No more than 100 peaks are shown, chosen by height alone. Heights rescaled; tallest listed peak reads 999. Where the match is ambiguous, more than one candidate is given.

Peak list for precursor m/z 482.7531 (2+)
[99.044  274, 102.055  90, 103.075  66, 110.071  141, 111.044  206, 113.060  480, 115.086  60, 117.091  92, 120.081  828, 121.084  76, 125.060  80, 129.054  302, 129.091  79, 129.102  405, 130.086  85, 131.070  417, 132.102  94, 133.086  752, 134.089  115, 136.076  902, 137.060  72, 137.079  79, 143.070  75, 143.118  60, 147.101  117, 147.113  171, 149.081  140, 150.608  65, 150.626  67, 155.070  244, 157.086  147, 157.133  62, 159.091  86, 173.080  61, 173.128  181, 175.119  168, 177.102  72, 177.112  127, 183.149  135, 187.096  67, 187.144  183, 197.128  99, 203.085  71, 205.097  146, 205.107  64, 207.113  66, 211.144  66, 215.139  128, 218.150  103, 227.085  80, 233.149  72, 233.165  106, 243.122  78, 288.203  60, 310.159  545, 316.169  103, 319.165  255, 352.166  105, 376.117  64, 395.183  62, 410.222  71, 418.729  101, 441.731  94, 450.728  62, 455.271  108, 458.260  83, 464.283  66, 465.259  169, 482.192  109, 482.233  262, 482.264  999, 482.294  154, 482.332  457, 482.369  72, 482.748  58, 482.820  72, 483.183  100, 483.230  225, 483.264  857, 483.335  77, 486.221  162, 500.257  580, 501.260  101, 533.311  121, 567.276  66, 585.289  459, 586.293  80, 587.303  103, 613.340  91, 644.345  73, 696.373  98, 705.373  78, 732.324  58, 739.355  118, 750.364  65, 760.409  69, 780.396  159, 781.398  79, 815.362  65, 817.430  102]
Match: FGFIPNGGR (0.99)
PTMs: none
Monoisotopic mass: 963.4926 Da
Error: -1.0 ppm
Matched peaks: 175.119 -> y1; 500.257 -> y5; 613.340 -> y6; 760.409 -> y7; 817.430 -> y8; 205.097 -> b2; 352.166 -> b3; 177.102 -> a2; 120.081 -> F immonium; 121.084 -> F immonium isotope; 501.260 -> y5 isotope

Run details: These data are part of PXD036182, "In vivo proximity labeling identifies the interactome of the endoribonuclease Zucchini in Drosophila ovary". Organism of origin: Drosophila melanogaster. Recorded for this sample: material: ovary; extract: streptavidin-enriched biotinylated peptides. Enzymatic digestion was performed using trypsin. Run on Orbitrap Eclipse, fragmented with HCD.